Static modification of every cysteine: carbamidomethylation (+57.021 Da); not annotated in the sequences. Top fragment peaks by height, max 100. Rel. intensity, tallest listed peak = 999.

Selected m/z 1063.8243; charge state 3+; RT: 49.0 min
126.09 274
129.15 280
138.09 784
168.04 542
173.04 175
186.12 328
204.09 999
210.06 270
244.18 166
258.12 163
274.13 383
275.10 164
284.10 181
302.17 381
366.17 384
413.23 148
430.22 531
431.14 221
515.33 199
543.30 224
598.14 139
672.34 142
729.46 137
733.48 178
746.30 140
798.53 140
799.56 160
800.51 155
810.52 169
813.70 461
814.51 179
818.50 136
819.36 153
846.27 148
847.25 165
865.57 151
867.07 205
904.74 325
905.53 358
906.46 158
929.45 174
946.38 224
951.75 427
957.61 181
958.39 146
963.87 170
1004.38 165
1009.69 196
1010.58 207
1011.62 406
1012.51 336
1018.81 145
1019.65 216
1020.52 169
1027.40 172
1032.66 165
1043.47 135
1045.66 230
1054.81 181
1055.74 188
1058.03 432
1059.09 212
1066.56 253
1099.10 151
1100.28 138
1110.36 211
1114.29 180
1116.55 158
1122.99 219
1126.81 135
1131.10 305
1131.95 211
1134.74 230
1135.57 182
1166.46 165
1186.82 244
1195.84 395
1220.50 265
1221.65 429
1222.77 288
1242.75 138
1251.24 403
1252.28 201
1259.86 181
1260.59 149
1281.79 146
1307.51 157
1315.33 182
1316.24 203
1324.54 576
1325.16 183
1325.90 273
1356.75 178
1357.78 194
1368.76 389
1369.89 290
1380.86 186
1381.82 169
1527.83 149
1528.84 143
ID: DGEQIEQEEDDEKYIFSDDSSQLTIKK [0.99]
Modifications: none
Monoisotopic mass: 3188.4521 Da
Protein: Neural cell adhesion molecule 1 (NCAM1, P13591)
Residues: 250-276
Precursor neutral mass: 3188.451 Da
Ion assignments:
- y2^2, 138.09
- y22^2, 1324.54
- b4, 430.22
- parent-18^3, 1058.03
- y11, 1221.65
- y16^2, 951.75
- y20^2, 1195.84
- y12, 1368.76
- a3, 274.13
- b3, 302.17
- y8, 904.74
- y19^2, 1131.10
- y12 M+1, 1369.89
- y11 M+1, 1222.77
- y1-18, 129.15
- y18^2, 1066.56
- y10, 1134.74
- b5, 543.30
- y9, 1019.65
- a5, 515.33
- y23^2, 1380.86
- y10 M+1, 1135.57
- b3-18, 284.10
- y21^2, 1259.86
- b2, 173.04
- b8, 929.45
- y9 M+1, 1020.52
- y7-18, 799.56
- b4-17, 413.23
- b6, 672.34

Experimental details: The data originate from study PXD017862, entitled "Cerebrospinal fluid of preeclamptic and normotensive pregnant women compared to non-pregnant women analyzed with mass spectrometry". Species: Homo sapiens. Sample conditions: material: cerebrospinal fluid; clinical group: preeclampsia. The digestion used trypsin. The instrument was Orbitrap Fusion Lumos. Fragment m/z values are accurate only to about 0.5.